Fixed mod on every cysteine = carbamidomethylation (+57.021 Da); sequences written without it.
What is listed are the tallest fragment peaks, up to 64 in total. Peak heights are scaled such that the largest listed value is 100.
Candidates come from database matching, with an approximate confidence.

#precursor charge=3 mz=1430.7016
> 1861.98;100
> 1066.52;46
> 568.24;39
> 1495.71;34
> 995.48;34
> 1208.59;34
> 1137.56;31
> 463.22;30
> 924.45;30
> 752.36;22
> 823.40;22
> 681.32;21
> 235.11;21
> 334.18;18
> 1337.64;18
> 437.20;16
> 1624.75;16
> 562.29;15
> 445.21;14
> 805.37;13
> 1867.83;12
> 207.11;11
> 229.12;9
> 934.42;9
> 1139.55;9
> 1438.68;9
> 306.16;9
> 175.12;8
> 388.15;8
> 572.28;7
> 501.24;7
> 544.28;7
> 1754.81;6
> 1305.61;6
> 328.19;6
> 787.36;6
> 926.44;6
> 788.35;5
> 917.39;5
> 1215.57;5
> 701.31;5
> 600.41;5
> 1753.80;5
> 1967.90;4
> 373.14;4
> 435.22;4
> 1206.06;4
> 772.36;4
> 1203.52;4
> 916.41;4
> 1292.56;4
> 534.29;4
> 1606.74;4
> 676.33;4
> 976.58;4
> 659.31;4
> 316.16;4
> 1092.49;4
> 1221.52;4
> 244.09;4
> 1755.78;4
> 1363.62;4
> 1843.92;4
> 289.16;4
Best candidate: FSGM[Oxidation]SQTDLSLSKVVHKSFVEVNEEGTEAAAATAAIMMMR
Reliability: 90%
PTMs: oxidation on M4; Calculated mass: 4289.0477 Da; Share of listed intensity explained: 65%; Residues whose order the peaks leave open: F1-S2, G3-V22
Peak labels: 175.12 y1 | 207.11 a2 | 229.12 int. DL | 235.11 b2 | 244.09 int. NE | 306.16 y2 | 316.16 int. SFV-H2O | 328.19 int. VEV | 334.18 int. SFV | 373.14 int. NEE | 437.20 y3 | 463.22 int. SFVE | 568.24 y4 | 681.32 y5 | 752.36 y6 | 823.40 y7 | 924.45 y8 | 934.42 y18++ | 995.48 y9 | 1066.52 y10 | 1137.56 y11 | 1206.06 y23-H2O++ | 1208.59 y12 | 1337.64 y13 | 1438.68 y14 | 1495.71 y15 | 1606.74 y16-H2O | 1624.75 y16 | 1753.80 y17 | 1754.81 y17 iso1 | 1867.83 y18

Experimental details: Material from Homo sapiens was analysed. The experiment used HCD for fragmentation.